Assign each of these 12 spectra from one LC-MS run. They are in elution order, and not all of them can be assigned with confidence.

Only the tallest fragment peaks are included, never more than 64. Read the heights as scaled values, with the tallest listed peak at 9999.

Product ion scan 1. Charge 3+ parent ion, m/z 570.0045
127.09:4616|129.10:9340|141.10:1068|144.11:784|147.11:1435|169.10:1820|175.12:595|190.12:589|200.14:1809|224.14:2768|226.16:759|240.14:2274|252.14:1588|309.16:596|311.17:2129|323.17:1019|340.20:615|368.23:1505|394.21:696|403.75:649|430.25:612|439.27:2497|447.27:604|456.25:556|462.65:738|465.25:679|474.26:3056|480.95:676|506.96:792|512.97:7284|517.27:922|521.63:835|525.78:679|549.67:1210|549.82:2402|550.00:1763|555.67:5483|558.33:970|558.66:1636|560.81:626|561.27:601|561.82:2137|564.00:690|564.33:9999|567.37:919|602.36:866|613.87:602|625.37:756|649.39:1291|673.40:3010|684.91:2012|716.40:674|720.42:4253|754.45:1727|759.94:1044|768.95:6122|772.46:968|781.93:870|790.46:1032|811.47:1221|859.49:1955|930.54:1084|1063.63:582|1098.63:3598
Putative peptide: [+43.0058]-KPAAAKPAASVAKPTEK (0.75); or K[+43.0058]PAAAKPAASVAKPTEK (0.10)
Peaks accounted for, assuming the first: 129.10 is y1-H2O | 141.10 is PA-CO internal | 144.11 is a1 | 147.11 is y1 | 169.10 is PA internal | 200.14 is AK internal | 226.16 is KP internal | 240.14 is PAA internal | 252.14 is b2-NH3 | 311.17 is PAAA internal | 323.17 is b3-NH3 | 340.20 is b3 | 368.23 is AAKP internal | 394.21 is b4-NH3 | 430.25 is y8^2 | 439.27 is PAAAK internal | 456.25 is y4-H2O | 474.26 is y4 | 512.97 is y16^3 | 549.82 is y11^2 | 564.00 is parent-H2O^3 | 564.33 is parent-NH3^3 | 602.36 is y5 | 613.87 is y12^2 | 649.39 is y13^2 | 673.40 is y6 | 684.91 is y14^2 | 720.42 is y15^2 | 754.45 is y7-H2O | 759.94 is y16-H2O^2 | 768.95 is y16^2 | 772.46 is y7 | 859.49 is y8 | 930.54 is y9 | 1098.63 is y11

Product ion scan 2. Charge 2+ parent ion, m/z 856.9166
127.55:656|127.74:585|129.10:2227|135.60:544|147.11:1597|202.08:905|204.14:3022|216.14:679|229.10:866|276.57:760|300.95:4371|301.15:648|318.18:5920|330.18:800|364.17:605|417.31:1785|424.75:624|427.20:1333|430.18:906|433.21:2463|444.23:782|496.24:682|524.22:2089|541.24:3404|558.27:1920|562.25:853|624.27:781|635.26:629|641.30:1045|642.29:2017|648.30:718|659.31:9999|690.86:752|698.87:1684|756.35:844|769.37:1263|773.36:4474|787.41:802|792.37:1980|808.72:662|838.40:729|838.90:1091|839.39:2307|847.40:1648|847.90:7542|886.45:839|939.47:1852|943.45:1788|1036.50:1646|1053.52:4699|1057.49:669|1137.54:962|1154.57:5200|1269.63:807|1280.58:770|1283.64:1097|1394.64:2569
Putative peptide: KSNNNPNGLNPEDNGK picked at isotope +1 (0.99)
Peaks accounted for: 129.10 is y1-H2O | 147.11 is y1 | 202.08 is SN internal | 204.14 is y2 | 216.14 is b2 | 229.10 is NN internal | 301.15 is y3-NH3 | 318.18 is y3 | 330.18 is b3 | 427.20 is b4-NH3 | 433.21 is y4 | 444.23 is b4 | 541.24 is b5-NH3 | 558.27 is b5 | 562.25 is y5 | 641.30 is y6-H2O | 642.29 is y6-NH3 | 659.31 is y6 | 769.37 is b7 | 773.36 is y7 | 792.37 is y15^2 | 847.40 is parent-H2O^2 | 847.90 is parent-NH3^2 | 886.45 is y8 | 939.47 is b9 | 943.45 is y9 | 1036.50 is b10-NH3 | 1053.52 is b10 | 1057.49 is y10 | 1137.54 is y11-NH3 | 1154.57 is y11 | 1394.64 is b13

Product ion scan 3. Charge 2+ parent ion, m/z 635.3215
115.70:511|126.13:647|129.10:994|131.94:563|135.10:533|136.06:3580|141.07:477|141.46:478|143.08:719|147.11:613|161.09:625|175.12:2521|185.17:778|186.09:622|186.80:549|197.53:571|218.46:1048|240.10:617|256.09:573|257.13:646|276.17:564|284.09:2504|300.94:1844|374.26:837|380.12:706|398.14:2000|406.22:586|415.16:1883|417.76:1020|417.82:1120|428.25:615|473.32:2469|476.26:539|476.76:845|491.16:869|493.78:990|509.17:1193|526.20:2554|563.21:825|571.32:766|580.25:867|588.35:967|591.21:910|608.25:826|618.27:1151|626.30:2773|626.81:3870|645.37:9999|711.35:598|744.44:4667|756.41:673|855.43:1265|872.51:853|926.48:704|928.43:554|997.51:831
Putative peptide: N[-17.0265]GENQVGDVAKR (0.70)
Peaks accounted for: 175.12 is y1 | 256.09 is a3 | 284.09 is b3 | 374.26 is y3 | 380.12 is b4-H2O | 398.14 is b4 | 428.25 is y8-NH3^2 | 473.32 is y4 | 493.78 is y9^2 | 509.17 is b5-NH3 | 526.20 is b5 | 588.35 is y5 | 608.25 is b6-NH3 | 626.81 is parent-NH3^2 | 645.37 is y6 | 744.44 is y7 | 872.51 is y8

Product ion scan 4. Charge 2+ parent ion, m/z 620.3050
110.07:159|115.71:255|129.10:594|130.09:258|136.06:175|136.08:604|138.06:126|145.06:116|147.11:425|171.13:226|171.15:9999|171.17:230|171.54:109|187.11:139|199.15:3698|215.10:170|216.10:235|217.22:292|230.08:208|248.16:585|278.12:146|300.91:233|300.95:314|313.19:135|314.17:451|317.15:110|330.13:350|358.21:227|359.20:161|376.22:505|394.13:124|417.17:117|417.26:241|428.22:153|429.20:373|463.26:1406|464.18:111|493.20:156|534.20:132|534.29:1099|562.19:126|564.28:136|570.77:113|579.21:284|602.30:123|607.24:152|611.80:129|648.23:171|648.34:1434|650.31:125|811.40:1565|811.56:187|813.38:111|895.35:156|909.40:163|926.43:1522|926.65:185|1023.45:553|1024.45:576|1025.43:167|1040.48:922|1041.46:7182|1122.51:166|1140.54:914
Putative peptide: VVN[+0.9840]DYNASQTK (0.99)
Mass error: +14.1 ppm
Peaks accounted for: 129.10 is y1-H2O | 130.09 is y1-NH3 | 136.08 is immonium Y | 147.11 is y1 | 171.15 is a2 | 187.11 is VN[+0.9840]-CO internal | 199.15 is b2 | 215.10 is VN[+0.9840] internal | 216.10 is SQ internal | 248.16 is y2 | 278.12 is YN internal | 314.17 is b3 | 317.15 is SQT internal | 330.13 is VN[+0.9840]D internal | 358.21 is y3-H2O | 359.20 is y3-NH3 | 376.22 is y3 | 394.13 is N[+0.9840]DY internal | 429.20 is b4 | 463.26 is y4 | 464.18 is DYNA internal | 493.20 is VN[+0.9840]DY internal | 534.29 is y5 | 570.77 is y10^2 | 611.80 is parent-NH3^2 | 648.34 is y6 | 811.40 is y7 | 909.40 is y8-NH3 | 926.43 is y8 | 1023.45 is y9-H2O | 1024.45 is y9-H2O iso1 | 1041.46 is y9 | 1122.51 is y10-H2O | 1140.54 is y10

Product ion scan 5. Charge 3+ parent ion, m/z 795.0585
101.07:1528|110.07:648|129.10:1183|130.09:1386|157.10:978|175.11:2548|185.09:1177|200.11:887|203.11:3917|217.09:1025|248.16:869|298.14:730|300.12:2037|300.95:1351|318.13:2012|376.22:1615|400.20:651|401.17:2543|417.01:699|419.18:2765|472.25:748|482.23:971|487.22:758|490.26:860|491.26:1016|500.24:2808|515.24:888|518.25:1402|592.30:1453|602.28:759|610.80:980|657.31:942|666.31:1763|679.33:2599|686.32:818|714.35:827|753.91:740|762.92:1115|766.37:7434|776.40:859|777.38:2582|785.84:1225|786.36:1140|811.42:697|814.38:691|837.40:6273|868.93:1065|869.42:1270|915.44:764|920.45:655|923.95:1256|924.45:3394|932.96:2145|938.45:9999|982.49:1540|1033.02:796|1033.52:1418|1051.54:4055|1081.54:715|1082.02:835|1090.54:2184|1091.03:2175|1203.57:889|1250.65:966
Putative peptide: TTDTVQDDKQAQLTASSTDQTK picked at isotope +1 (0.99)
Peaks accounted for: 101.07 is immonium Q | 129.10 is y1-H2O | 130.09 is y1-NH3 | 175.11 is a2 | 185.09 is b2-H2O | 200.11 is QA internal | 203.11 is b2 | 217.09 is TD internal | 248.16 is y2 | 300.12 is b3-H2O | 318.13 is b3 | 376.22 is y3 | 401.17 is b4-H2O | 419.18 is b4 | 487.22 is QDDK internal | 490.26 is a5 | 491.26 is y4 | 500.24 is b5-H2O | 518.25 is b5 | 592.30 is y5 | 602.28 is b11^2 | 657.31 is b12-H2O^2 | 666.31 is b12^2 | 679.33 is y6 | 714.35 is b13-NH3^2 | 753.91 is y14^2 | 766.37 is y7 | 811.42 is y15^2 | 837.40 is y8 | 868.93 is y16^2 | 869.42 is y16^2 iso1 | 920.45 is y9-H2O | 923.95 is y17-H2O^2 | 924.45 is y17-NH3^2 | 932.96 is y17^2 | 938.45 is y9 | 982.49 is y18^2 | 1033.02 is y19^2 | 1033.52 is y10-H2O | 1051.54 is y10 | 1081.54 is y20-H2O^2 | 1082.02 is y20-NH3^2 | 1090.54 is y20^2 | 1203.57 is b11 | 1250.65 is y12

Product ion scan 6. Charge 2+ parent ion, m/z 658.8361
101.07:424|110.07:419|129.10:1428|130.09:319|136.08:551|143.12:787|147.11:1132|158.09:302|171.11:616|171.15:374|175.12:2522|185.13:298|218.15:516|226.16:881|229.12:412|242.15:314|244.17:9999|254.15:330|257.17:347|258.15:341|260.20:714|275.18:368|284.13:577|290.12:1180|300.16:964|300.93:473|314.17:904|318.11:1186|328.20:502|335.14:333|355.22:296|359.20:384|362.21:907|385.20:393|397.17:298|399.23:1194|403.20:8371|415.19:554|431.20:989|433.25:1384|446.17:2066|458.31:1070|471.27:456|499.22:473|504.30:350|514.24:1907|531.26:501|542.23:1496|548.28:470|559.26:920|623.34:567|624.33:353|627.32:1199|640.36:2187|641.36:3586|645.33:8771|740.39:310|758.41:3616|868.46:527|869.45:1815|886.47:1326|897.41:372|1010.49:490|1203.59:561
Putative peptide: IN[-17.0265]GYQLPDASQK (0.75)
Peaks accounted for: 101.07 is immonium Q | 129.10 is y1-H2O | 130.09 is y1-NH3 | 136.08 is immonium Y | 147.11 is y1 | 257.17 is y2-H2O | 258.15 is y2-NH3 | 275.18 is y2 | 284.13 is PDA internal | 318.11 is N[-17.0265]GY internal | 362.21 is y3 | 403.20 is a4 | 431.20 is b4 | 433.25 is y4 | 446.17 is N[-17.0265]GYQ internal | 499.22 is PDASQ internal | 531.26 is a5 | 542.23 is b5-NH3 | 548.28 is y5 | 559.26 is b5 | 627.32 is y6-H2O | 645.33 is y6 | 758.41 is y7 | 868.46 is y8-H2O | 869.45 is y8-NH3 | 886.47 is y8 | 1203.59 is y11

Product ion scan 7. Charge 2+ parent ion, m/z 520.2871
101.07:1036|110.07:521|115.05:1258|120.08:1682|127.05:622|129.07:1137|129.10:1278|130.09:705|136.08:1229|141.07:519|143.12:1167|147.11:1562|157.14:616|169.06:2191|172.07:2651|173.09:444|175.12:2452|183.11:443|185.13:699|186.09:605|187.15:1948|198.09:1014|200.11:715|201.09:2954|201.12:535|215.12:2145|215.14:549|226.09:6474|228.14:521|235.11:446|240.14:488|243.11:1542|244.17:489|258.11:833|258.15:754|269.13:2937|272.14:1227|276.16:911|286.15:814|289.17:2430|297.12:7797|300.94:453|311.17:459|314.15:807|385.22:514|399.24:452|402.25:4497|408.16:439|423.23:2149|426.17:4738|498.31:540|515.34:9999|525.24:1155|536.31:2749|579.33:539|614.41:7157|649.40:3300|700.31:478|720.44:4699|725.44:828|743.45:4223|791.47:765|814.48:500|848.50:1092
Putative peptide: AN[-17.0265]GAEVLINR (0.65)
Peaks accounted for: 101.07 is GA-CO internal | 129.07 is GA internal | 141.07 is a2 | 169.06 is b2 | 173.09 is AE-CO internal | 175.12 is y1 | 198.09 is a3 | 201.09 is AE internal | 226.09 is b3 | 228.14 is IN internal | 258.11 is GAE internal | 269.13 is a4 | 272.14 is y2-NH3 | 289.17 is y2 | 297.12 is b4 | 385.22 is y3-NH3 | 399.24 is y7-NH3^2 | 402.25 is y3 | 408.16 is b5-H2O | 426.17 is b5 | 498.31 is y4-NH3 | 515.34 is y4 | 525.24 is b6 | 614.41 is y5 | 725.44 is y6-H2O | 743.45 is y6 | 814.48 is y7

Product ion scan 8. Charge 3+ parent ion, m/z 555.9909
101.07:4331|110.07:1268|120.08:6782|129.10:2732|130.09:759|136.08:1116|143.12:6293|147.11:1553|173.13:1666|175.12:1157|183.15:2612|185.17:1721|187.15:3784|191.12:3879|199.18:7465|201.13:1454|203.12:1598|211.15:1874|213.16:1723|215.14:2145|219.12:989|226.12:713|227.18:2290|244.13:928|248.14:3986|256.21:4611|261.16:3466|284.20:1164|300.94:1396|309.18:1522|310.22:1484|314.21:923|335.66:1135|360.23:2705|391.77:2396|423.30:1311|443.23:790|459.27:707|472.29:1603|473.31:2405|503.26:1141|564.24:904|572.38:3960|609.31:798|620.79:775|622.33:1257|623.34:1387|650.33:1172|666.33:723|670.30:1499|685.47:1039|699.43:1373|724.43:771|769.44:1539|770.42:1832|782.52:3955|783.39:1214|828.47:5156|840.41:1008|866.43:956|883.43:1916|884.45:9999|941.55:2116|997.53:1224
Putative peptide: no peptide assigned

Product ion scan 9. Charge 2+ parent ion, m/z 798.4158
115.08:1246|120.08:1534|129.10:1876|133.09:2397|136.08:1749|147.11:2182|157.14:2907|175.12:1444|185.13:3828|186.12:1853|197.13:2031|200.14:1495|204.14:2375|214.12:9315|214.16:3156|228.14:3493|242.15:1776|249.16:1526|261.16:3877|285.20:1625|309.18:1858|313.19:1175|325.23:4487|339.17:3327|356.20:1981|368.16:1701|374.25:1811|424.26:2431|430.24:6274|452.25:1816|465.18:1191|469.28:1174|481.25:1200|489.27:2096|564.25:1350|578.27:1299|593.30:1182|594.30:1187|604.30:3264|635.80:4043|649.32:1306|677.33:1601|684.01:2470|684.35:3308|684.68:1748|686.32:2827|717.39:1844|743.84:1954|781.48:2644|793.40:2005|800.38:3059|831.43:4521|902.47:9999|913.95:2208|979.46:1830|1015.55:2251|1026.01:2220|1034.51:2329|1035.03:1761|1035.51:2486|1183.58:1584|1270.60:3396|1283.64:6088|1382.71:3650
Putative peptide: GGVVD[-18.0106]GNIANLDDINK (0.85)
Mass error: +13.7 ppm
Peaks accounted for: 129.10 is y1-H2O | 147.11 is y1 | 186.12 is a3 | 214.12 is b3 | 261.16 is y2 | 285.20 is a4 | 313.19 is b4 | 356.20 is GNIA internal | 368.16 is VD[-18.0106]GN internal | 374.25 is y3 | 489.27 is y4 | 564.25 is b7-NH3 | 604.30 is y5 | 677.33 is b8-NH3 | 717.39 is y6 | 831.43 is y7 | 902.47 is y8 | 1015.55 is y9 | 1283.64 is y12 | 1382.71 is y13

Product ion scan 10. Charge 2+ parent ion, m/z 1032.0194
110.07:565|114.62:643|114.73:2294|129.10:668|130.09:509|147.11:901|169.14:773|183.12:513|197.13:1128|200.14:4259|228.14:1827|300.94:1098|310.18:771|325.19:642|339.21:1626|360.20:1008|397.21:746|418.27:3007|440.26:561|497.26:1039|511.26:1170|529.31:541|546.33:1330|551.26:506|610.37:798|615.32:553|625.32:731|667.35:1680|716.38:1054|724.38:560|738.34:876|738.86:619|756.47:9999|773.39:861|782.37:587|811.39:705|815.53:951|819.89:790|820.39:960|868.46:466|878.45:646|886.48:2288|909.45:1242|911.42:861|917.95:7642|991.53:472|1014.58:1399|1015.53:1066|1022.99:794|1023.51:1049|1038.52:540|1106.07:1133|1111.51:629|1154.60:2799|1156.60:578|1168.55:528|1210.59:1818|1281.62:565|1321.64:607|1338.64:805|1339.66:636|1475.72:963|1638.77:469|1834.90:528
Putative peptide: NIPVYHQWLEDGVNSYK picked at isotope +1 (0.99)
Peaks accounted for: 110.07 is immonium H | 129.10 is y1-H2O | 130.09 is y1-NH3 | 147.11 is y1 | 200.14 is a2 | 228.14 is b2 | 310.18 is y2 | 325.19 is b3 | 360.20 is PVY internal | 397.21 is y3 | 511.26 is y4 | 625.32 is PVYHQ internal | 667.35 is y6 | 724.38 is b6 | 782.37 is y7 | 811.39 is y13-NH3^2 | 819.89 is y13^2 | 820.39 is y13^2 iso1 | 909.45 is y15-NH3^2 | 911.42 is y8 | 917.95 is y15^2 | 1022.99 is parent-NH3^2 | 1038.52 is b8 | 1210.59 is y10 | 1338.64 is y11 | 1475.72 is y12 | 1638.77 is y13 | 1834.90 is y15

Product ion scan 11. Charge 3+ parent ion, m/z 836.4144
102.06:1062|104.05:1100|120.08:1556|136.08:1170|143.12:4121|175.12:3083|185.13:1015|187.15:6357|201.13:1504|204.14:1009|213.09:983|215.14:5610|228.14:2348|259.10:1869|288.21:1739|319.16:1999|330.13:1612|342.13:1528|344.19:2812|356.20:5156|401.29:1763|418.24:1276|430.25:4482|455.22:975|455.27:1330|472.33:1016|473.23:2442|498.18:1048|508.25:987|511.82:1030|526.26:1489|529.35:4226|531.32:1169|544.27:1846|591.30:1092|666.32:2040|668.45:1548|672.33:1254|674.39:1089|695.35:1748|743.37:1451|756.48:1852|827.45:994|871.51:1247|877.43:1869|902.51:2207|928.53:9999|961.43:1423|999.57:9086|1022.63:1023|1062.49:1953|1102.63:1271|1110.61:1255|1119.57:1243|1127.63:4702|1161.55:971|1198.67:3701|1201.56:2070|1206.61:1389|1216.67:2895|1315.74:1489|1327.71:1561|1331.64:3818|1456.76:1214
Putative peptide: TVLNDNPNFVMVVTSDDVDPASR picked at isotope +2 (0.65); or TVLN[+0.9840]DNPNFVMVVTSDDVDPASR picked at isotope +1 (0.20)
Peaks accounted for, assuming the first: 104.05 is immonium M | 120.08 is immonium F | 175.12 is y1 | 201.13 is b2 | 430.25 is y4 | 526.26 is b5-NH3 | 961.43 is y9 | 1062.49 is y10 | 1161.55 is y11

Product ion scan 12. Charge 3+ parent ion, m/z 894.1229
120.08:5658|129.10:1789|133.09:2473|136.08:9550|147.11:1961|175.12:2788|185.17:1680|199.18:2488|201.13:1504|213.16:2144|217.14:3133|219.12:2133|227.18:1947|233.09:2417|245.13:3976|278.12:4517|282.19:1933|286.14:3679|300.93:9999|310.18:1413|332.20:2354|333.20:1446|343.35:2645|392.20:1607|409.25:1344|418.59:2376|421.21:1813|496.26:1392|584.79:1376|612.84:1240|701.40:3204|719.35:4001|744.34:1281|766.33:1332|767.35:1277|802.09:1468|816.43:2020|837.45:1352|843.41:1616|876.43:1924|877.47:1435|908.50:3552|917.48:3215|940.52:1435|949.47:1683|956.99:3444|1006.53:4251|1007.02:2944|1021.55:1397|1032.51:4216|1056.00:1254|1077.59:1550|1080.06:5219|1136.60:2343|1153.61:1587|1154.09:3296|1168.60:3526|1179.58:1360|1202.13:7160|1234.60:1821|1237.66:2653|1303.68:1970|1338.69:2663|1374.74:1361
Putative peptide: YNPFFVSRPFVFFDTN[+0.9840]GNEIIR (0.98)
Mass error: +12.9 ppm
Peaks accounted for: 120.08 is immonium F | 136.08 is immonium Y | 175.12 is y1 | 278.12 is b2 | 392.20 is PFF internal | 701.40 is y6 | 816.43 is y7 | 917.48 is y8 | 956.99 is y16^2 | 1006.53 is y17^2 | 1032.51 is y9 | 1080.06 is y18^2 | 1153.61 is y19^2 | 1179.58 is y10 | 1202.13 is y20^2

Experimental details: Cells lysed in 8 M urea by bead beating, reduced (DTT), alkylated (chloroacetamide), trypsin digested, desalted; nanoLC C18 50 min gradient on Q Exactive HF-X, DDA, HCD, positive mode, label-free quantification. Protein cleavage by trypsin. These are HCD spectra acquired on Q Exactive HF-X.